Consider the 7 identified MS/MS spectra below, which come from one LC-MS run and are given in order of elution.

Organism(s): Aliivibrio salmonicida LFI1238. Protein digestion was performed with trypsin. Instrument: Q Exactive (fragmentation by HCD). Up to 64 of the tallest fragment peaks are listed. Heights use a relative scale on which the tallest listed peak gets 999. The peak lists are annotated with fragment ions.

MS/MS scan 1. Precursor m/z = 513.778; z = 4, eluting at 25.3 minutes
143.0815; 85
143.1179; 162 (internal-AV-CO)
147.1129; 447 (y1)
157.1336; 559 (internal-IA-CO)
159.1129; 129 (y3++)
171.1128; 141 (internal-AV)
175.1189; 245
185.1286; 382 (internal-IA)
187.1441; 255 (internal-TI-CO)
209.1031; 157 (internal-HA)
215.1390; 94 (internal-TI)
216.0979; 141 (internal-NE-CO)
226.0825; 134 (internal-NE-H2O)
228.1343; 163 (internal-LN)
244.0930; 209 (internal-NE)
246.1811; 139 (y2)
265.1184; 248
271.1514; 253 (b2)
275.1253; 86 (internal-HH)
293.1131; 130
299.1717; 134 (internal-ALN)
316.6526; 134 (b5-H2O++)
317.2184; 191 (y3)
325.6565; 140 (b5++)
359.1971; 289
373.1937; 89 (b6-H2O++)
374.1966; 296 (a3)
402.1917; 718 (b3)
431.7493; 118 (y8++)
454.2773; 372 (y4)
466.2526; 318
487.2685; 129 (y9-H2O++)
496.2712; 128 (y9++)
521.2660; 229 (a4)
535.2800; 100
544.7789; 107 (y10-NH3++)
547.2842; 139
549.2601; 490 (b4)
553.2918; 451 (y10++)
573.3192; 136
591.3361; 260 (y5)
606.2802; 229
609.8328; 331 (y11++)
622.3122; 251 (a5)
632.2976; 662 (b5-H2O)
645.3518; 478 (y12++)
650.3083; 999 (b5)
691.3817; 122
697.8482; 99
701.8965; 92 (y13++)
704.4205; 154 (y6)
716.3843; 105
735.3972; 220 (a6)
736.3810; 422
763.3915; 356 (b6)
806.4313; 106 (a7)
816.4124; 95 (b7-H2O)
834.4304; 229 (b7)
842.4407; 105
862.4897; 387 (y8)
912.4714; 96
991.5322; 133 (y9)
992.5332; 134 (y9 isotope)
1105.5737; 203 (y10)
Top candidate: RNMFTIALNEGTLHHAVK 0.99
Theoretical neutral mass: 2051.0735 Da | Bond coverage: 15 of 17 | From protein: Small ribosomal subunit protein uS5 (rpsE, B6EPU2) | Residues: 69-86 | Measured neutral mass: 2051.083 Da

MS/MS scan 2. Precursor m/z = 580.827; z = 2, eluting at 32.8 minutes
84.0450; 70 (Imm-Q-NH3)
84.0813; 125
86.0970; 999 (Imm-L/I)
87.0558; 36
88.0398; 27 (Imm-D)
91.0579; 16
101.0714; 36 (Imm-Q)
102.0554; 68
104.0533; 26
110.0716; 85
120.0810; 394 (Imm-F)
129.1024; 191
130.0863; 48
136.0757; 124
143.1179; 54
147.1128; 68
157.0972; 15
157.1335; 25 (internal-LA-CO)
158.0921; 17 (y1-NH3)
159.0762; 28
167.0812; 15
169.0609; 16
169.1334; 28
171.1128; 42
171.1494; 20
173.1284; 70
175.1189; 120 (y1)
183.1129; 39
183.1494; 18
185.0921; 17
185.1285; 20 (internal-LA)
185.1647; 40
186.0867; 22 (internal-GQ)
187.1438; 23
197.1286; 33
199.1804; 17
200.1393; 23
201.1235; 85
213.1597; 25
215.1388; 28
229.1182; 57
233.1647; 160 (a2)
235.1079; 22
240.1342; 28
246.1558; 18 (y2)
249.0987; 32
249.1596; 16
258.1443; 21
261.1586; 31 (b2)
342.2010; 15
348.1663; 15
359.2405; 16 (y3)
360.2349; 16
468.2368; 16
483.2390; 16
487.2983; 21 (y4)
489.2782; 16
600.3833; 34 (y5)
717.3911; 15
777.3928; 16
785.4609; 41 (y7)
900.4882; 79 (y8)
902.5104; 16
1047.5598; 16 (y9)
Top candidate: IFDGQLQLAR 0.99
Theoretical neutral mass: 1159.6350 Da | Bond coverage: 8 of 9 | From protein: Plasmid stabilisation system protein (VSAL_II0547, B6ERG8) | Residues: 72-81 | Measured neutral mass: 1159.639 Da
Likely interfering peptide: LDLVKPSVEFTGATM(ox)DIEGKR, 4+, precursor 581.31. Ions: b2 229.1182, b3 342.2010, y3 360.2349, y4 489.2782, y6 717.3911

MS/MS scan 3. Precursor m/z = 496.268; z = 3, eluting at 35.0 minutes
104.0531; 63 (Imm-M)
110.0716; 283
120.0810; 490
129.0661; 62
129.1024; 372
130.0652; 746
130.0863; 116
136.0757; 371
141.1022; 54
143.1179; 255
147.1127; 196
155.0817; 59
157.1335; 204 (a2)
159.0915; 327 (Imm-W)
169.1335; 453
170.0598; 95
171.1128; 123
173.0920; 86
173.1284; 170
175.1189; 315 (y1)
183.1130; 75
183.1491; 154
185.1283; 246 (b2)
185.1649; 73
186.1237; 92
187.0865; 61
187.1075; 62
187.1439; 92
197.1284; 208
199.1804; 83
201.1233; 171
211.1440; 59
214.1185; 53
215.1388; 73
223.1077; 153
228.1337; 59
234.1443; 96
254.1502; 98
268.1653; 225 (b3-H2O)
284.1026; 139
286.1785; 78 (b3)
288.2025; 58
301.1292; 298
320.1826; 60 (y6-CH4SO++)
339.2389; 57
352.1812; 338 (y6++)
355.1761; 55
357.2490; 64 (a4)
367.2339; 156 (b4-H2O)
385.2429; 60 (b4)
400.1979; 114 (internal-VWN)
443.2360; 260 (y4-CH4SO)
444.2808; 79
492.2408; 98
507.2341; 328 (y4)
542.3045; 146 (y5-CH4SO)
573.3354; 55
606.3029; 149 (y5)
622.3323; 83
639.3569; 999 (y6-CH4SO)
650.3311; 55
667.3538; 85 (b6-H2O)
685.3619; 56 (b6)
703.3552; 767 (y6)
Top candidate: IATVWNVPVAM(ox)NR 0.99
Theoretical neutral mass: 1485.7762 Da | Bond coverage: 8 of 12 | From protein: Methylglyoxal synthase (mgsA, B6EI79) | Residues: 108-120 | Measured neutral mass: 1485.782 Da

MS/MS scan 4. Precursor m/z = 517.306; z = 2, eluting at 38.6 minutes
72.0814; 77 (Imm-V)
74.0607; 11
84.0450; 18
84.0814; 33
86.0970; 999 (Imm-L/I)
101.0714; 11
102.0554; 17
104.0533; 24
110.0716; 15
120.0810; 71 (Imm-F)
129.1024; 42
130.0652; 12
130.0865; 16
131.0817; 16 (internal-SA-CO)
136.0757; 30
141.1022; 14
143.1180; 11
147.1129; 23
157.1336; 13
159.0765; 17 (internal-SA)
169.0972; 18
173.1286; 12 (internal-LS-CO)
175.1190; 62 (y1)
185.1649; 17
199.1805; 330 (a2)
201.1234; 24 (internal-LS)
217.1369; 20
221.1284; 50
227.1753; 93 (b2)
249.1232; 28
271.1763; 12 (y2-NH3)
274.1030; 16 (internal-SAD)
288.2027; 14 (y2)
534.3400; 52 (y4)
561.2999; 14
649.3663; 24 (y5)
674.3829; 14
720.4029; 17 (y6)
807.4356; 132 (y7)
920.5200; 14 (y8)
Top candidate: ILSADFVLR 0.99
Theoretical neutral mass: 1032.5968 Da | Bond coverage: 7 of 8 | From protein: Phosphoribosylglycinamide formyltransferase (purN, B6EJU4) | Residues: 93-101 | Measured neutral mass: 1032.597 Da

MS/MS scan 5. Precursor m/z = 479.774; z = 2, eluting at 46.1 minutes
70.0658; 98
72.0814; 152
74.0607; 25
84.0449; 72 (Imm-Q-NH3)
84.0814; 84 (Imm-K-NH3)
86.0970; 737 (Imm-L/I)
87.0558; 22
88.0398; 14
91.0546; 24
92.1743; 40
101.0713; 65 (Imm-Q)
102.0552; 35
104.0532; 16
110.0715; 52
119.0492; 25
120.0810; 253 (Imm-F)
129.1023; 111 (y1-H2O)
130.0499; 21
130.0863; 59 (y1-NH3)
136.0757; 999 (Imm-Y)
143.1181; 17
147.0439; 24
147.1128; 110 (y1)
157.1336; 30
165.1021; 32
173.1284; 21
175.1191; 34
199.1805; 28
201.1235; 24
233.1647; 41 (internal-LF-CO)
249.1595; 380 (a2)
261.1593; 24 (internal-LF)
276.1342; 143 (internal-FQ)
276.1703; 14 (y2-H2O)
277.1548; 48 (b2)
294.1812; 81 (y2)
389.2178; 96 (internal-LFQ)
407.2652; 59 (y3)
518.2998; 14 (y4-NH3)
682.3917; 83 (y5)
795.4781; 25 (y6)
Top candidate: YLFQLFK 0.99
Theoretical neutral mass: 957.5324 Da | Bond coverage: 5 of 6 | From protein: Sulfurtransferase (VSAL_I1705, B6EMK4) | Residues: 82-88 | Measured neutral mass: 957.533 Da

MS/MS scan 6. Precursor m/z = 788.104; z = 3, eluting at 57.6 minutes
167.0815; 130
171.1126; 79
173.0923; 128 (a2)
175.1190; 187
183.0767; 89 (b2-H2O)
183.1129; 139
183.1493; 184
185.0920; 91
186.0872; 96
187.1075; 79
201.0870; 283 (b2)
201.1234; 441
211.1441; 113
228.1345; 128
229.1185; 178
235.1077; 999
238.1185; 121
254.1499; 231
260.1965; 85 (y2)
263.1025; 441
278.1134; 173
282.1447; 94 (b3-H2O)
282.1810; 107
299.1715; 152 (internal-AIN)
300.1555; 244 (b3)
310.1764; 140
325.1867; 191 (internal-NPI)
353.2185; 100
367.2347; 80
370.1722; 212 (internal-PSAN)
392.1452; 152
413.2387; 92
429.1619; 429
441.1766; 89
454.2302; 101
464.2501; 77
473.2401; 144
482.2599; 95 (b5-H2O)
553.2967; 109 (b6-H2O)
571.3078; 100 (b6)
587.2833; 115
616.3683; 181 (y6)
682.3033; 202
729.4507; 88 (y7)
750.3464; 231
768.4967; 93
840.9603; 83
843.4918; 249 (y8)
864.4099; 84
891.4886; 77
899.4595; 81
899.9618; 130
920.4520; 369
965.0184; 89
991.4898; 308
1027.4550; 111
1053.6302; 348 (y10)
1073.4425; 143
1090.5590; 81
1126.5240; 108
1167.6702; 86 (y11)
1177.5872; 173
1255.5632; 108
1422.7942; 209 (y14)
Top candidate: EAVVTAINAAPSANPINIAADVLK 0.90
Theoretical neutral mass: 2361.2904 Da | Bond coverage: 10 of 23 | From protein: Integral membrane component of multidrug efflux system (VSAL_I0089, B6EP35) | Residues: 278-301 | Measured neutral mass: 2361.290 Da
Likely interfering peptide: DFEPSEDPGVISVAGIYNYYK, 3+, precursor 788.37. Ions: b2 263.1025, y2 310.1764, b3 392.1452, y3 473.2401, y4 587.2833, y5 750.3464, y7 920.4520, y8 991.4898, b10 1073.4425, y9 1090.5590, y10 1177.5872

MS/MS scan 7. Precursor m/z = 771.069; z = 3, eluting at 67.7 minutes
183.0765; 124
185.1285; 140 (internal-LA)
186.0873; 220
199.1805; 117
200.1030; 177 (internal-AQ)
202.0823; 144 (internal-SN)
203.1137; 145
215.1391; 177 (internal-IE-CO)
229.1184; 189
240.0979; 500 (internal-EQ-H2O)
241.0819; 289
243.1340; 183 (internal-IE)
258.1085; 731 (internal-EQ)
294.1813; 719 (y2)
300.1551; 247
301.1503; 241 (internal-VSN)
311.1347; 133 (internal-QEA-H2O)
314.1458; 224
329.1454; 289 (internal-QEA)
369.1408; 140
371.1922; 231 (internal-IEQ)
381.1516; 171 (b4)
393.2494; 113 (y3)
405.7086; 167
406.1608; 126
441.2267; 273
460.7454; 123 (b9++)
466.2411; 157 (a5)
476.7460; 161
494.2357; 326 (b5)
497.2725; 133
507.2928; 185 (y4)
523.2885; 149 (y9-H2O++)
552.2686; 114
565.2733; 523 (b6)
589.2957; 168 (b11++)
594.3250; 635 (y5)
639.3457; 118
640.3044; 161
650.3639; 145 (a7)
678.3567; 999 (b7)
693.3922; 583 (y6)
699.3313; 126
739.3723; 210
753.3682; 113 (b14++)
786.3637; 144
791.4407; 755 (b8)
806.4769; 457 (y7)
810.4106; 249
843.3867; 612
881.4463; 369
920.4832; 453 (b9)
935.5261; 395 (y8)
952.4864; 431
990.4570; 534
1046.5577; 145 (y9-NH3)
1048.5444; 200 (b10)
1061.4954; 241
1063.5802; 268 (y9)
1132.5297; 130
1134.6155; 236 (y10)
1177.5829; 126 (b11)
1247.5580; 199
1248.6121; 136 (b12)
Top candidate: GADHLALIEQEAQEIVSNVFK 0.99
Theoretical neutral mass: 2310.1856 Da | Bond coverage: 16 of 20 | From protein: Phosphoglucomutase (pgm, B6EHM4) | Residues: 524-544 | Measured neutral mass: 2310.185 Da